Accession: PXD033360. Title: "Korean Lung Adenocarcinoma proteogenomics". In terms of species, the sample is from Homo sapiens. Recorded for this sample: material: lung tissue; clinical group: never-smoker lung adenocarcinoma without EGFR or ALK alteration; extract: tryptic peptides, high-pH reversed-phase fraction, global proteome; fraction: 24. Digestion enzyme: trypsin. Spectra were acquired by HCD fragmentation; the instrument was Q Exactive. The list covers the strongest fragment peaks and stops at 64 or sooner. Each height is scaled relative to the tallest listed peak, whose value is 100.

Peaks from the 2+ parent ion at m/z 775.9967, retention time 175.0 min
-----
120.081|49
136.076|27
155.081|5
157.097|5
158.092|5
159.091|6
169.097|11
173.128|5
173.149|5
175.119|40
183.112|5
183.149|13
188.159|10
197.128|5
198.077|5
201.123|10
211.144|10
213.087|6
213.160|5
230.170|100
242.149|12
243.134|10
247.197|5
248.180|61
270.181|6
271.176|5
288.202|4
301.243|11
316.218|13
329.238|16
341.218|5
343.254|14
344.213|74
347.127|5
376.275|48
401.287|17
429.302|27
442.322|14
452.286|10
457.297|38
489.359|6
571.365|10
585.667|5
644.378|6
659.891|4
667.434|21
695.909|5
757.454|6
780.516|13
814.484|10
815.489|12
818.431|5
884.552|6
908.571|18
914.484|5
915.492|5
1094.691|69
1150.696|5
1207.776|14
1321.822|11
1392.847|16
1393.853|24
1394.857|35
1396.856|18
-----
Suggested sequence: (+229.16)-NLPLLQIELLR
Posterior probability: 99%
Molecular formula: C69[13C]4H128N17[15N]O18; Calculated mass: 1549.9759 Da; Mass error: +1.9 ppm; Backbone bonds with an ion: 8 of 10; Source protein: tRNA (cytosine(34)-C(5))-methyltransferase, mitochondrial (NSUN3, Q9H649); Taxon: Homo sapiens; Neutral mass: 1549.979 Da
Fragment annotation:
y1-NH3: 158.09
y1: 175.12
whole tag: 230.17
y2-NH3: 271.18
y2: 288.20
a1: 316.22
b1: 344.21
y3: 401.29
a2: 429.30
int(PLLQ): 452.29
b2: 457.30
b4: 667.43
b5: 780.52
y7: 884.55
b6: 908.57
y9: 1094.69
b8: 1150.70
y10: 1207.78